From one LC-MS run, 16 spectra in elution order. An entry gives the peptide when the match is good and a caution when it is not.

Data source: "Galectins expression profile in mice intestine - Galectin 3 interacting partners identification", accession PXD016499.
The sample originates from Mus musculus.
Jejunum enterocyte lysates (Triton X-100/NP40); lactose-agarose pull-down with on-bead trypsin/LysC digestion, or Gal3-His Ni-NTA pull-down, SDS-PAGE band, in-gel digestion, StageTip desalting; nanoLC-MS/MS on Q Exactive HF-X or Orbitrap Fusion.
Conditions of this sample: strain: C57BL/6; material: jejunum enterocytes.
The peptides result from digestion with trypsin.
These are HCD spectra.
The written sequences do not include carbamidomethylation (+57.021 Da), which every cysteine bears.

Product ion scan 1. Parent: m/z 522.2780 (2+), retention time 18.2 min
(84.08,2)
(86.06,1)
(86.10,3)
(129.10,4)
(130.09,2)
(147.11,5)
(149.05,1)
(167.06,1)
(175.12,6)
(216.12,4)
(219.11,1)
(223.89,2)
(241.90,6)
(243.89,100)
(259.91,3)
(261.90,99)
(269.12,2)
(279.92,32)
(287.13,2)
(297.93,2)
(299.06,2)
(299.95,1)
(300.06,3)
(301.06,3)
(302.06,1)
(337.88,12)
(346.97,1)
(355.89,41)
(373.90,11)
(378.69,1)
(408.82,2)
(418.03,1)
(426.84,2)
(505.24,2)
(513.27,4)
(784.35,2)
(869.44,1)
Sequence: [Delta:H(2)C(2)]-SQEREQIK
Confidence: 0.35
Explained peaks: imm. K-NH3 at 84.08, a1 at 86.06, imm. L/I at 86.10, y1-H2O at 129.10, y1-NH3 at 130.09, y1 at 147.11, p-H2O^2 at 513.27, b6 at 784.35

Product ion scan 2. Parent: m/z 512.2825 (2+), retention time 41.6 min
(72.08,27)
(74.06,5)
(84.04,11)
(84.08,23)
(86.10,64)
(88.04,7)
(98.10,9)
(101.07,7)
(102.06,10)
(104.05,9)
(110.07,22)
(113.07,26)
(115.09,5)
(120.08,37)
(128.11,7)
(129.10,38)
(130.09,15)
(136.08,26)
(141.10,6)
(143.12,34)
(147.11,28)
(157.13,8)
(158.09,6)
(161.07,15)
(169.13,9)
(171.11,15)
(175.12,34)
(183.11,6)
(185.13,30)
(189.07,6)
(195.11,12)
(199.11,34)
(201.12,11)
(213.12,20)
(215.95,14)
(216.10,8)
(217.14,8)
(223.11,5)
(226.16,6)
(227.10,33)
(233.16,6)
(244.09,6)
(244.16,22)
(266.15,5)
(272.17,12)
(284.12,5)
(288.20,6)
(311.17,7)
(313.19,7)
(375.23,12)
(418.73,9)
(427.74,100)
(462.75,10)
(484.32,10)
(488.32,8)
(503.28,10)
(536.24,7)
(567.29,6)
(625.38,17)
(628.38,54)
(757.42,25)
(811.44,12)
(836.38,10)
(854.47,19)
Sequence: [Delta:H(2)C(2)]-VSADHILSR
Confidence: 0.45
Explained peaks: imm. V at 72.08, imm. L/I at 86.10, imm. D at 88.04, a1 at 98.10, imm. H at 110.07, y1-NH3 at 158.09, y1 at 175.12, a2 at 185.13, b2-H2O at 195.11, b2 at 213.12, b3-H2O at 266.15, y5^2 at 313.19, y3 at 375.23, y4 at 488.32, p-H2O^2 at 503.28, b5 at 536.24, y5 at 625.38, y7 at 811.44

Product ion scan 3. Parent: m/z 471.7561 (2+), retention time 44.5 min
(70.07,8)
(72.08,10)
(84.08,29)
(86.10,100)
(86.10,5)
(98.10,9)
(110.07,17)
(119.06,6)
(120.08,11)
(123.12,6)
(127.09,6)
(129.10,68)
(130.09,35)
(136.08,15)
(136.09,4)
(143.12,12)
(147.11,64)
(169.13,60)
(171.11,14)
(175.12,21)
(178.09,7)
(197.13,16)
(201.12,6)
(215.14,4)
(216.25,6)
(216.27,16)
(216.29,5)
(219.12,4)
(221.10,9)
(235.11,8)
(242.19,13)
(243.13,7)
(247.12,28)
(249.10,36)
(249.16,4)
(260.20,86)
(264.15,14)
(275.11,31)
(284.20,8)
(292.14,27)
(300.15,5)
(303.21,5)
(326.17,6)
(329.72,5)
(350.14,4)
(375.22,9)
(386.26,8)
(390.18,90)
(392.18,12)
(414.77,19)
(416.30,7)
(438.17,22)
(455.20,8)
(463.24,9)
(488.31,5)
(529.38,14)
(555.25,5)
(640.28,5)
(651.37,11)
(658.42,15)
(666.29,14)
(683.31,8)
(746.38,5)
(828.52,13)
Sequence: [Delta:H(2)C(2)]-QHYIDLK
Confidence: 0.70
Explained peaks: imm. K-NH3 at 84.08, imm. L/I at 86.10, imm. H at 110.07, a1 at 127.09, y1-H2O at 129.10, y1-NH3 at 130.09, imm. Y at 136.08, y1 at 147.11, y2-H2O at 242.19, y2 at 260.20, a2 at 264.15, b2-NH3 at 275.11, b2 at 292.14, y3 at 375.22, internal-YID at 392.18, b3-NH3 at 438.17, b3 at 455.20, p-NH3^2 at 463.24, y4 at 488.31, y5 at 651.37, b5-NH3 at 666.29, b5 at 683.31

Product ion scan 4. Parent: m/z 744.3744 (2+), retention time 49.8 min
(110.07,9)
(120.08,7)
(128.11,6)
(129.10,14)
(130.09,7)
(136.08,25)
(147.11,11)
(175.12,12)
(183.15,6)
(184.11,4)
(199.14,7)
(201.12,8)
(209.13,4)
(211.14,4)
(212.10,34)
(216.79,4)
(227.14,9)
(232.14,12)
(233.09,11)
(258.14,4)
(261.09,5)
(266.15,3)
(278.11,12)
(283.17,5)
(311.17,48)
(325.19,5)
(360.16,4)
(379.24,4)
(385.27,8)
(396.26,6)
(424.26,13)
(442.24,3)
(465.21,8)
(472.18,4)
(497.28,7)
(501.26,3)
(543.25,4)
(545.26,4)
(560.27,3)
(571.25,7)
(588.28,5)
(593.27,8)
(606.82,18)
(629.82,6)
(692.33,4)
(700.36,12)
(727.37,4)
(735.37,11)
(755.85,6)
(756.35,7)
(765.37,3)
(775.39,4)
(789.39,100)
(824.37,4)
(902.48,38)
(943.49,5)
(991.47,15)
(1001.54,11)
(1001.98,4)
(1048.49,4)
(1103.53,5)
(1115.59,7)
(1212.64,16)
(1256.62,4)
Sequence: [Delta:H(2)C(2)]-LSNRPAFMPSEGR
Confidence: 0.35
Explained peaks: imm. F at 120.08, y1 at 175.12, a2 at 199.14, b2-H2O at 209.13, b2 at 227.14, y2 at 232.14, b4 at 497.28, y5 at 545.26, p-H2O^2 at 735.37, b8 at 943.49, y9 at 991.47, b11 at 1256.62

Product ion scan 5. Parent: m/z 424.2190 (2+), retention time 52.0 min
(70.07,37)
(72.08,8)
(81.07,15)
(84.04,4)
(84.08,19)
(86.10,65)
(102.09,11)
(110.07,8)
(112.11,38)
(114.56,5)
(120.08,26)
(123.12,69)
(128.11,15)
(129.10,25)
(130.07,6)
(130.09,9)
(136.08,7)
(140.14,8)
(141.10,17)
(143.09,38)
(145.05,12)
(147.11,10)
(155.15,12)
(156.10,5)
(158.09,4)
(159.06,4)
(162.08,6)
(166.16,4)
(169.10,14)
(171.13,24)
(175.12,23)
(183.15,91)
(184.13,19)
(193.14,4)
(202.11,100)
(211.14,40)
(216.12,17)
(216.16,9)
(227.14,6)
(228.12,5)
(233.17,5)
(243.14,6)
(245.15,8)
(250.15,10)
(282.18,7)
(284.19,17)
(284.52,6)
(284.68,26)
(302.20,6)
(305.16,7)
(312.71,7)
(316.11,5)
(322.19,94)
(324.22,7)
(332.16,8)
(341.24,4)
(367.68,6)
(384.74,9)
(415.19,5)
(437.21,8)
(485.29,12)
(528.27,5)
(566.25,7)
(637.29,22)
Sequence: [Delta:H(2)C(2)]-LAAEDFR
Confidence: 0.85
Explained peaks: imm. E-H2O at 84.04, imm. L/I at 86.10, a1 at 112.11, imm. F at 120.08, y1-NH3 at 158.09, y1 at 175.12, a2 at 183.15, b2 at 211.14, b3 at 282.18, y2-NH3 at 305.16, internal-AED at 316.11, y2 at 322.19, y3 at 437.21, y4 at 566.25, y5 at 637.29

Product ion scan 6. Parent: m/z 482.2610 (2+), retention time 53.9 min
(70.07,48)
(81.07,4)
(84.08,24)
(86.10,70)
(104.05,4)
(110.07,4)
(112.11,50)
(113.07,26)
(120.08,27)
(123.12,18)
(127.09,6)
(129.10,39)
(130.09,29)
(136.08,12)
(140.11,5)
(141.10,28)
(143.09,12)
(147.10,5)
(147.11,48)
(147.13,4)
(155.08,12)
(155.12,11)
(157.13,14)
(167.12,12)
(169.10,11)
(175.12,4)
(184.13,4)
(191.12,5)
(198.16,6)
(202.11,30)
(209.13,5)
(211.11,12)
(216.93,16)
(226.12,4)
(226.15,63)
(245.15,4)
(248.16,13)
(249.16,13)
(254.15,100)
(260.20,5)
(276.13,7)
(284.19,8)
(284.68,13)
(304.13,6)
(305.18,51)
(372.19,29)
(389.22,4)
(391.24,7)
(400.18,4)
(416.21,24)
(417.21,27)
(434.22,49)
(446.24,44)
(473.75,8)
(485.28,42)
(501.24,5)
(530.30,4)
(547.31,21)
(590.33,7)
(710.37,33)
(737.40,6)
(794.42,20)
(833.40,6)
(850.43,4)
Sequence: [Delta:H(2)C(2)]-LNYIEGTK
Confidence: 0.55
Explained peaks: imm. K-NH3 at 84.08, imm. L/I at 86.10, a1 at 112.11, y1-H2O at 129.10, y1-NH3 at 130.09, imm. Y at 136.08, b1 at 140.11, y1 at 147.11, a2 at 226.15, y2 at 248.16, b2 at 254.15, y3 at 305.18, a3 at 389.22, b3-NH3 at 400.18, y4-H2O at 416.21, b3 at 417.21, y4 at 434.22, p-NH3^2 at 473.75, b4 at 530.30, y5 at 547.31, y6 at 710.37

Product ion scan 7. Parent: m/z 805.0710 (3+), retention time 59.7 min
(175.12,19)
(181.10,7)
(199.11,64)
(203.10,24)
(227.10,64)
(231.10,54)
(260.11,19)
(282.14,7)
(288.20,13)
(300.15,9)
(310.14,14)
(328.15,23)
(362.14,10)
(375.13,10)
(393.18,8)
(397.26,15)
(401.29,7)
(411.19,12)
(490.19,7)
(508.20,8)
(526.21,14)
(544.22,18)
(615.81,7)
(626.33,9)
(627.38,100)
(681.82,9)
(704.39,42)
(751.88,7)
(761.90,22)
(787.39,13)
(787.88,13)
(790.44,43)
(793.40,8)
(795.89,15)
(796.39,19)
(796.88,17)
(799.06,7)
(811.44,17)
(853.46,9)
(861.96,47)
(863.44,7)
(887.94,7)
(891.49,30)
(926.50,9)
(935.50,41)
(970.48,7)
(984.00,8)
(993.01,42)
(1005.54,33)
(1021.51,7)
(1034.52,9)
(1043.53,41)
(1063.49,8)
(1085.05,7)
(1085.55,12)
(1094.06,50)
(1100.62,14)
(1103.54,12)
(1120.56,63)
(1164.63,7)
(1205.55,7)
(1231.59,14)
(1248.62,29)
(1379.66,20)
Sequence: [Delta:H(2)C(2)]-EATTDFTVDSRPLTQVGGDHIK
Confidence: 0.85
Explained peaks: a2 at 199.11, internal-TT at 203.10, b2 at 227.10, a3 at 300.15, b3-H2O at 310.14, b3 at 328.15, y3 at 397.26, b4-H2O at 411.19, b5-H2O at 526.21, b5 at 544.22, y6 at 626.33, y13^2 at 704.39, y14^2 at 761.90, y15^2 at 811.44, y8 at 853.46, y16^2 at 861.96, y17-H2O^2 at 926.50, y17^2 at 935.50, y18-H2O^2 at 984.00, y18^2 at 993.01, y19-H2O^2 at 1034.52, y19^2 at 1043.53, y20-H2O^2 at 1085.05, y20-NH3^2 at 1085.55, y20^2 at 1094.06, y21-H2O^2 at 1120.56

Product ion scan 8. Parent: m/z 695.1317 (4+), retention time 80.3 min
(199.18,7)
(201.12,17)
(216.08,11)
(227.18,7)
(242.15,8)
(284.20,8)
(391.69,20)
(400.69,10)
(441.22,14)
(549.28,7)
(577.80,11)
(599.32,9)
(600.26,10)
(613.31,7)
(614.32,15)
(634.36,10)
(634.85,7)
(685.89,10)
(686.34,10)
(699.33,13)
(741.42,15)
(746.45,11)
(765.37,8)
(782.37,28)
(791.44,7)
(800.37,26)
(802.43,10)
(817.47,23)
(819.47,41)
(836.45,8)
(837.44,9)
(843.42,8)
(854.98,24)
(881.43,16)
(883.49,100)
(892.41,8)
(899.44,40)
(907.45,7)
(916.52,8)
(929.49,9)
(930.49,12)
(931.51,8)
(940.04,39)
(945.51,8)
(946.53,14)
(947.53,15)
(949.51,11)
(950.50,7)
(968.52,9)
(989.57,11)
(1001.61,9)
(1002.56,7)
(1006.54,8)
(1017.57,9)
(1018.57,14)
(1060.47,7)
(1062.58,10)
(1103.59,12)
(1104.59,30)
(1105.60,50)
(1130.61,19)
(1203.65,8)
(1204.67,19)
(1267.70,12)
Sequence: [Delta:H(2)C(2)]-SKDDQVTVIGAGVTLHEALAAAESLKK
Confidence: 0.50
Explained peaks: internal-VT at 201.12, b2 at 242.15, b7-H2O^2 at 391.69, b7^2 at 400.69, b8-H2O^2 at 441.22, b12^2 at 599.32, b5 at 600.26, y12^2 at 634.36, b6 at 699.33, y14^2 at 741.42, y7 at 746.45, b7-H2O at 782.37, b7 at 800.37, y8 at 817.47, y16^2 at 819.47, y17^2 at 854.98, b8-H2O at 881.43, y18^2 at 883.49, b8 at 899.44, y19-NH3^2 at 931.51, y19^2 at 940.04, y20^2 at 989.57, y10 at 1001.61, y12 at 1267.70

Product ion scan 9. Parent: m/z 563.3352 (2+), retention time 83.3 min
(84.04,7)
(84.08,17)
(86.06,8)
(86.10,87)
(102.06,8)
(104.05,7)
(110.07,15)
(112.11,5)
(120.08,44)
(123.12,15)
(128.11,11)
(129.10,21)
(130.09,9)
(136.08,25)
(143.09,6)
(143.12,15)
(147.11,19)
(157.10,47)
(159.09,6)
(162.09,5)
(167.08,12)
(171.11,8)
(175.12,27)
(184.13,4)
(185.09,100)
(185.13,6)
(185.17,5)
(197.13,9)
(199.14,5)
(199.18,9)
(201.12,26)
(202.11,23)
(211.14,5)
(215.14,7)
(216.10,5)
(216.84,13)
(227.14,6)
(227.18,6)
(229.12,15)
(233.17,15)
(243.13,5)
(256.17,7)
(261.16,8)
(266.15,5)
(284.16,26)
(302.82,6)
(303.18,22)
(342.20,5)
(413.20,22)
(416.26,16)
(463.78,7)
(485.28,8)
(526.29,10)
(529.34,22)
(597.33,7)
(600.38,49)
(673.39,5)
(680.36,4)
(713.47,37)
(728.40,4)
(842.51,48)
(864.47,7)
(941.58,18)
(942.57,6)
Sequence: [Acetyl]-AAVELALLGAR
Confidence: 0.80
Explained peaks: imm. E-H2O at 84.04, a1 at 86.06, imm. L/I at 86.10, imm. E at 102.06, internal-AV-CO at 143.12, a2 at 157.10, b2-H2O at 167.08, internal-AV at 171.11, y1 at 175.12, b2 at 185.09, internal-LA at 185.13, internal-LL-CO at 199.18, internal-VE-CO at 201.12, internal-EL-CO at 215.14, internal-LL at 227.18, internal-VE at 229.12, internal-EL at 243.13, a3 at 256.17, b3-H2O at 266.15, b3 at 284.16, y3 at 303.18, internal-VEL at 342.20, b4 at 413.20, y4 at 416.26, b5 at 526.29, y5 at 529.34, b6 at 597.33, y6 at 600.38, y7 at 713.47, y8 at 842.51, y9 at 941.58

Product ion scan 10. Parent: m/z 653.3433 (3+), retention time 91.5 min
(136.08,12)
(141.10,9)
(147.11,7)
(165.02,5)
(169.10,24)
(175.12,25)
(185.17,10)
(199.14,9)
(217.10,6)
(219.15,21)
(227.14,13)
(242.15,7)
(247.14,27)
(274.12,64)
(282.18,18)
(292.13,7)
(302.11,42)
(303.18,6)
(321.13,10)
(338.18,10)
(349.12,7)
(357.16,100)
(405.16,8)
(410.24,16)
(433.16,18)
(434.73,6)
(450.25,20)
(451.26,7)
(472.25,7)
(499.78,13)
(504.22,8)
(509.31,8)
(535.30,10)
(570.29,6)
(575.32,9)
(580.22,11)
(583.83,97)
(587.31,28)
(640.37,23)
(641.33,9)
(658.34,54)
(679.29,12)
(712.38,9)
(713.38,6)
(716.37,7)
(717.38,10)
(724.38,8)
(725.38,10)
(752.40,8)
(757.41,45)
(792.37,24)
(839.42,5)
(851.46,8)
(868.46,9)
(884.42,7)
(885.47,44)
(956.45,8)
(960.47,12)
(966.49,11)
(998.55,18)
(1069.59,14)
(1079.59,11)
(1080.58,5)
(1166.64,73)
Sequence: GD[Dehydrated]FMFVIPALQVAHFQR
Confidence: 0.85
Explained peaks: internal-PA-CO at 141.10, internal-PA at 169.10, y1 at 175.12, internal-FV-CO at 219.15, internal-LQ at 242.15, internal-FV at 247.14, a3 at 274.12, internal-IPA at 282.18, b3 at 302.11, y2 at 303.18, a4 at 405.16, internal-PALQ at 410.24, b4 at 433.16, y7-NH3^2 at 434.73, y3 at 450.25, y8^2 at 499.78, internal-PALQV at 509.31, y9^2 at 535.30, y10-NH3^2 at 575.32, b5 at 580.22, y10^2 at 583.83, y4 at 587.31, y11^2 at 640.37, y5 at 658.34, b6 at 679.29, y6 at 757.41, b7 at 792.37, y7 at 885.47, b9 at 960.47, y8 at 998.55, y9 at 1069.59, y10 at 1166.64

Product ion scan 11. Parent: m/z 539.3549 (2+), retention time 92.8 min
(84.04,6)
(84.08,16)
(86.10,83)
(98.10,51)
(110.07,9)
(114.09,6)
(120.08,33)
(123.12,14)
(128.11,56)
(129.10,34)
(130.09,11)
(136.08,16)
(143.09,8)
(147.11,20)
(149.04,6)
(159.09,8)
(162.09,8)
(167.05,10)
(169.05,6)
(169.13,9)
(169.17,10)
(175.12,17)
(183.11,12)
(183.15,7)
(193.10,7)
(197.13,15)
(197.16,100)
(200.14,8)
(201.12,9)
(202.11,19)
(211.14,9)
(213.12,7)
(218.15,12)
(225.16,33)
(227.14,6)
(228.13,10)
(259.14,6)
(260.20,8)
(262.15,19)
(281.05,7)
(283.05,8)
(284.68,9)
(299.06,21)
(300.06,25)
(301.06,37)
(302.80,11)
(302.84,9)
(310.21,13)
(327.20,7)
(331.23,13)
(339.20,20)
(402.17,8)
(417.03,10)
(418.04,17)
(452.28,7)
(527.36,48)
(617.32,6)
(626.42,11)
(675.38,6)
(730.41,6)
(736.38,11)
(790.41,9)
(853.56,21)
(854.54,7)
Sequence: [Delta:H(2)C(2)]-VVNIVPVIAK
Confidence: 0.85
Explained peaks: imm. K-NH3 at 84.08, imm. L/I at 86.10, a1 at 98.10, y1-H2O at 129.10, y1-NH3 at 130.09, y1 at 147.11, internal-VP-CO at 169.13, internal-VP at 197.13, a2 at 197.16, y2-H2O at 200.14, y2-NH3 at 201.12, y2 at 218.15, b2 at 225.16, internal-NI at 228.13, internal-IVP at 310.21, internal-VNI at 327.20, y3 at 331.23, b3 at 339.20, b4 at 452.28, y5 at 527.36, y6 at 626.42, y8 at 853.56

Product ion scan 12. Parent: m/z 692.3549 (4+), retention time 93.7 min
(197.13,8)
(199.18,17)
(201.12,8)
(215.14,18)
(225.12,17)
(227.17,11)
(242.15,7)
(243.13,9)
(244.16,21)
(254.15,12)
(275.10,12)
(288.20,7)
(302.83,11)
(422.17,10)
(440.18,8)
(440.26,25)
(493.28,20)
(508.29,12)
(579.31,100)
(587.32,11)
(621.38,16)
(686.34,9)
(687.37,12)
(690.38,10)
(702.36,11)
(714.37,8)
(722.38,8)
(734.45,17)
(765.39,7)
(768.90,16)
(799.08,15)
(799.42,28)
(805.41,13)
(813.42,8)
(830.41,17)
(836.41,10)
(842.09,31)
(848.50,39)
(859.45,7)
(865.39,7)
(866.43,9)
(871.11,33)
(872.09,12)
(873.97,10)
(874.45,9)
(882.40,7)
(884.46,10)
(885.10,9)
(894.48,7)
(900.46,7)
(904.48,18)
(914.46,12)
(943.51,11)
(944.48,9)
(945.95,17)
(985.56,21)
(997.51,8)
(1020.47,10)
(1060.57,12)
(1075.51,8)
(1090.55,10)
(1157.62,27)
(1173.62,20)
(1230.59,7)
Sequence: [Acetyl]-ISETEFRDPIYSIGMHNLLAYVR
Confidence: 0.75
Explained peaks: a2 at 215.14, b2-H2O at 225.12, b2 at 243.13, y8^2 at 493.28, y4 at 508.29, y10^2 at 587.32, y5 at 621.38, y12^2 at 687.37, y18^3 at 722.38, y6 at 734.45, y19^3 at 765.39, y13^2 at 768.90, y20^3 at 799.08, y20^3 M+1 at 799.42, y21^3 at 842.09, y7 at 848.50, y22^3 at 871.11, y15^2 at 873.97, y8 at 985.56, b8 at 1020.47, y10 at 1173.62, b10 at 1230.59

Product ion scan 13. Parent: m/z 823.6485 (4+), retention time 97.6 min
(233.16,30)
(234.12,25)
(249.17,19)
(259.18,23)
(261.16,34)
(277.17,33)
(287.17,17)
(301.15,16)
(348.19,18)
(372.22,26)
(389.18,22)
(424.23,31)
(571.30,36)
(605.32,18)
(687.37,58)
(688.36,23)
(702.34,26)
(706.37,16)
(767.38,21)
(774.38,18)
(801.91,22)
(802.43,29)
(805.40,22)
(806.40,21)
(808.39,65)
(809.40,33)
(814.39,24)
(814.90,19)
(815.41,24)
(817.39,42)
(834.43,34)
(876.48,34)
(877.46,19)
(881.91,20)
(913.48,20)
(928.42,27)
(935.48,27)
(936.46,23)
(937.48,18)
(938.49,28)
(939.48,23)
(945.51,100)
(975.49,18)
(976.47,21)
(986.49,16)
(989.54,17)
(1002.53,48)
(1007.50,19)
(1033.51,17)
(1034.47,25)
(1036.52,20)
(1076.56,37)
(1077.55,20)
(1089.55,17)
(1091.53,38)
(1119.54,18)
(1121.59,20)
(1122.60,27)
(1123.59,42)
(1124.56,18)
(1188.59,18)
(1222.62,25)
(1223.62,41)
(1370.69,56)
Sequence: unidentified

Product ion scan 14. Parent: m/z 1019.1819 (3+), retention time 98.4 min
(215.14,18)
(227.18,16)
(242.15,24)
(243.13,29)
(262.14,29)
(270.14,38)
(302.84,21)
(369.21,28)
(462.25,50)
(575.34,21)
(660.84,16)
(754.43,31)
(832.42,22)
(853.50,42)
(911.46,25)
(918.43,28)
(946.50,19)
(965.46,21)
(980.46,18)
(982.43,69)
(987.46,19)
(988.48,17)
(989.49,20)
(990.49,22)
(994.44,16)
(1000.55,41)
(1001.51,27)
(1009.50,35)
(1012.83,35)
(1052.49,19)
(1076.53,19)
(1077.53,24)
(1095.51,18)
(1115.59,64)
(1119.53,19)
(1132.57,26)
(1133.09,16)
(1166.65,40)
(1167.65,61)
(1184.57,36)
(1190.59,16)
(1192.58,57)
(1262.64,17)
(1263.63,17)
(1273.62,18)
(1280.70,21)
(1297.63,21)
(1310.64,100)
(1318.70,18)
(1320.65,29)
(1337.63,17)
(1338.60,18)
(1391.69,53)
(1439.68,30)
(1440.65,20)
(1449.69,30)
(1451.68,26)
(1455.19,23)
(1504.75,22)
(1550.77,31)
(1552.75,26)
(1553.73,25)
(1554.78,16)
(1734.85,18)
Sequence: IRENIQVFDFELTEKDMEELLSLDK isolated at M+1
Confidence: 0.99
Explained peaks: y2 at 262.14, y4 at 462.25, y5 at 575.34, y11^2 at 660.84, b6 at 754.43, y14^2 at 832.42, b7 at 853.50, y8 at 946.50, b16^2 at 989.49, b8 at 1000.55, p-H2O^3 at 1012.83, y9 at 1077.53, b9 at 1115.59, b18^2 at 1119.53, y10 at 1192.58, b10 at 1262.64, y11 at 1320.65, b11 at 1391.69, y12 at 1449.69, b12 at 1504.75, y13 at 1550.77, b14 at 1734.85

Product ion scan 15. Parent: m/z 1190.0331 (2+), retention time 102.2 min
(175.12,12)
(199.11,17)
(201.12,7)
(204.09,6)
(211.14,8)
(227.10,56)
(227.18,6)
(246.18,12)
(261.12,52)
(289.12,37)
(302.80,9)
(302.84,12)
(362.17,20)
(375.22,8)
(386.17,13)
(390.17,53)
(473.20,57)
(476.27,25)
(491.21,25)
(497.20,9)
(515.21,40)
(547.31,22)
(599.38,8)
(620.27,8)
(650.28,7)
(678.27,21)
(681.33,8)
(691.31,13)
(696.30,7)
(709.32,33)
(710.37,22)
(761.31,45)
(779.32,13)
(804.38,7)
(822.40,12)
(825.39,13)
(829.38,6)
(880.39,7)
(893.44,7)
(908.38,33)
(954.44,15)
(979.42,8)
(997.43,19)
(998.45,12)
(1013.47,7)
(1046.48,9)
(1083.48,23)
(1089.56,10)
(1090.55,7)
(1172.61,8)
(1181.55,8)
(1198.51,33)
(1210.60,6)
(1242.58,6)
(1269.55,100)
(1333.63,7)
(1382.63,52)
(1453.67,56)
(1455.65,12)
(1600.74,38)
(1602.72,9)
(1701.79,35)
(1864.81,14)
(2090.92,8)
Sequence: [Delta:H(2)C(2)]-DFPEYTFAIADEEDYATEVK
Confidence: 0.85
Explained peaks: internal-PE-CO at 199.11, internal-PE at 227.10, y2 at 246.18, a2 at 261.12, b2 at 289.12, y3 at 375.22, b3 at 386.17, internal-PEY at 390.17, y4 at 476.27, internal-PEYT at 491.21, b4-H2O at 497.20, b4 at 515.21, y5 at 547.31, a5 at 650.28, b5 at 678.27, internal-PEYTFA at 709.32, y6 at 710.37, b6-H2O at 761.31, b6 at 779.32, y7 at 825.39, b7-H2O at 908.38, y8 at 954.44, b8-H2O at 979.42, b8 at 997.43, y9 at 1083.48, b10 at 1181.55, y10 at 1198.51, y11 at 1269.55, y12 at 1382.63, y13 at 1453.67, y14 at 1600.74, y15 at 1701.79, y18 at 2090.92

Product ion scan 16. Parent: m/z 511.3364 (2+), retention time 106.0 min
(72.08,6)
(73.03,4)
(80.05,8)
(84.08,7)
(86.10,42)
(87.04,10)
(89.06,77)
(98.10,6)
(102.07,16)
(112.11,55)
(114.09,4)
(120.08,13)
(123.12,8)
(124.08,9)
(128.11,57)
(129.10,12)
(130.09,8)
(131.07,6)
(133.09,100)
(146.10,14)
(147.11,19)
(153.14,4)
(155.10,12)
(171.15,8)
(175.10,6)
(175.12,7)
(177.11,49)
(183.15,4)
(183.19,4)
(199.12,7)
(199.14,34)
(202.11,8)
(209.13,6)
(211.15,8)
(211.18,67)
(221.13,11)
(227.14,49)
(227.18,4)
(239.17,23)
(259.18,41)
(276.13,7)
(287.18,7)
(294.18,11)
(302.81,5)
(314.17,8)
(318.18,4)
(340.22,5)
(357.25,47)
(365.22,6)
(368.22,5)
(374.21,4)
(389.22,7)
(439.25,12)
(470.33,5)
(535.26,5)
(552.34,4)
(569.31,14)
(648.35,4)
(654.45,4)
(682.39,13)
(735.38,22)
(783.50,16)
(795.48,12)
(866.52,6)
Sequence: [Delta:H(2)C(2)]-VLEALLPLK
Confidence: 0.90
Explained peaks: imm. V at 72.08, imm. K-NH3 at 84.08, imm. L/I at 86.10, a1 at 98.10, y1-H2O at 129.10, y1-NH3 at 130.09, y1 at 147.11, a2 at 211.18, b2 at 239.17, internal-LEA at 314.17, a3 at 340.22, y3 at 357.25, b3 at 368.22, b4 at 439.25, y4 at 470.33, b5 at 552.34, y6 at 654.45, y7 at 783.50